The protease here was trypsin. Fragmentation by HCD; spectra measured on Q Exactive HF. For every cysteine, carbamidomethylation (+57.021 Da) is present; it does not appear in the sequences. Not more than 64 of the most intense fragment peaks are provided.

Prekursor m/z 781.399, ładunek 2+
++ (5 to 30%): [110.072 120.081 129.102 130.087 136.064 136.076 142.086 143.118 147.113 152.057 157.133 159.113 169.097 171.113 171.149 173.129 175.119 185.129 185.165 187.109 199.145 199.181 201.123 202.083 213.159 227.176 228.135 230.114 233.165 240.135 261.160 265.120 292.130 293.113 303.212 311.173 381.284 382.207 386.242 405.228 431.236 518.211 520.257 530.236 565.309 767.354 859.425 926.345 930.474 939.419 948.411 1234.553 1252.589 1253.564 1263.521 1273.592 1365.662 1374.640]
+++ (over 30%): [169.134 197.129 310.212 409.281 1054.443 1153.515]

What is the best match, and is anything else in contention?
PVIVVN(deam)GDSDFDRK
Probability correct: 99%

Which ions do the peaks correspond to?
197.13  b2
310.21  b3
169.13  a2
1054.44  y9
1153.52  y10
409.28  b4
939.42  y8
1252.59  y11
129.10  y1-H2O
213.16  int(VI)
303.21  y2
1365.66  y12
185.17  int(VI-CO)
147.11  y1
381.28  a4
120.08  imm(F)
171.15  int(VV-CO)
565.31  y4
130.09  y1-NH3
199.15  int(VV)

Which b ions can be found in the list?
b2, b3 and b4.

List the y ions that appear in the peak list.
y1, y2, y4, y8, y9, y10, y11 and y12.

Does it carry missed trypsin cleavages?
1 found, after R13.